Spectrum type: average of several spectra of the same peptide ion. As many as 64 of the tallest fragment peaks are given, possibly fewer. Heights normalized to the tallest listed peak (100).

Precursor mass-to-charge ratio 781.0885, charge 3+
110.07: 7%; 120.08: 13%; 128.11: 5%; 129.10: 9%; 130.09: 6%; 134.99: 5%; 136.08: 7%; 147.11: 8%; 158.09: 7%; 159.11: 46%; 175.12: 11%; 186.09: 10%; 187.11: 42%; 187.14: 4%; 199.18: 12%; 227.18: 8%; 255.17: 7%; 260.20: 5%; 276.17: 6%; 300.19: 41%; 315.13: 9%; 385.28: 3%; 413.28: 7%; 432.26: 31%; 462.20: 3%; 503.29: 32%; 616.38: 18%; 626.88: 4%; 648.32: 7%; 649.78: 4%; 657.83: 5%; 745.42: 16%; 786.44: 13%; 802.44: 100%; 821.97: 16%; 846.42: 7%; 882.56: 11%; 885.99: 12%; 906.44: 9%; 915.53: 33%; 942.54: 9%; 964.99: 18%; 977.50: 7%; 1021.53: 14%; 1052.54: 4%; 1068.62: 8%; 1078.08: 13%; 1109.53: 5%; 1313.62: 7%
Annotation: y1+ (175.12) | y2+ (276.17) | y4+ (432.26) | y5+ (503.29) | y6+ (616.38) | y7+ (745.42) | y8+ (802.44) | y9+ (915.53) | y17++ (964.99) | y18++ (1021.53) | y19++ (1078.08) | b2+ (187.11) | b3+ (300.19) | b4+ (413.28) | y1-NH3+ (158.09) | b11-H2O++ (648.32) | a2+ (159.11) | a4+ (385.28) | internal LI-CO (199.18) | internal LI (227.18) | immonium H (110.07)
Likeliest peptide: SVLITQQHW[Trp->Kynurenin]DTLIGELAGVTR
ID confidence: near certain
Next best: none found
PTMs: oxidation to kynurenine on W9 | Formula: C103H169N29O33 | Calculated monoisotopic mass: 2340.2438 Da | Matched intensity: 69% | Bond coverage: 11 of 20

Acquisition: Material from Escherichia coli was analysed. The experiment used HCD for fragmentation.